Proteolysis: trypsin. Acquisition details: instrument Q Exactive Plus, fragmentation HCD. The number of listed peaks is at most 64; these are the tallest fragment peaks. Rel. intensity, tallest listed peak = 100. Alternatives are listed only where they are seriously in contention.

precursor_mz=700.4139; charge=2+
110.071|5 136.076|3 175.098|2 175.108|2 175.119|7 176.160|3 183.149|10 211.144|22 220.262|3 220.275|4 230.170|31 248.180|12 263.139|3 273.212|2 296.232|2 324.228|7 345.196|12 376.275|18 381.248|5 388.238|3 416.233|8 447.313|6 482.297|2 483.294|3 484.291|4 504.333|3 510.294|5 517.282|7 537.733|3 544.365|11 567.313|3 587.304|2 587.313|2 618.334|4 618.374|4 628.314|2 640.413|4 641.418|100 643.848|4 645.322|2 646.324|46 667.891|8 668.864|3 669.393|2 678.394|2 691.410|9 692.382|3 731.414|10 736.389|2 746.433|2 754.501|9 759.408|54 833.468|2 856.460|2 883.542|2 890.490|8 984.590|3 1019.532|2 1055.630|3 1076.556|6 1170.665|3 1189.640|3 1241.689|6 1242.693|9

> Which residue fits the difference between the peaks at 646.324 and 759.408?
Delta = 113.084; match: leucine or isoleucine (L/I) (residue mass 113.084).

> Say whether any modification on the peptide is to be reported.
Yes. Mods: a TMT 6/10/11-plex tag on the N-terminus and a TMT 6/10/11-plex tag on K9.

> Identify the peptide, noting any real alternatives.
[+229.1629]-DATEIPPAK[+229.1629]
Posterior probability: 99%

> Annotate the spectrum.
- int IP-CO, 183.149
- int IP, 211.144
- cleaved tag, 230.170
- b1, 345.196
- y1, 376.275
- a2, 388.238
- b2, 416.233
- y2, 447.313
- y7-NH3(2+), 484.291
- b3, 517.282
- y3, 544.365
- b4-H2O, 628.314
- y4, 641.418
- b4, 646.324
- precursor-H2O(2+), 691.410
- a5, 731.414
- y5, 754.501
- b5, 759.408
- b6, 856.460
- y6, 883.542
- y7, 984.590
- y8, 1055.630

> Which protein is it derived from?
ABC transporter ATP-binding protein (DQK91_11135, A0A6P1ZG30), residues 66 to 74.

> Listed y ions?
y1, y2, y3, y4, y5, y6, y7 and y8.

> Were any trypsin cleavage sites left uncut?
Count: 0.

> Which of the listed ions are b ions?
b1, b2, b3, b4, b5 and b6.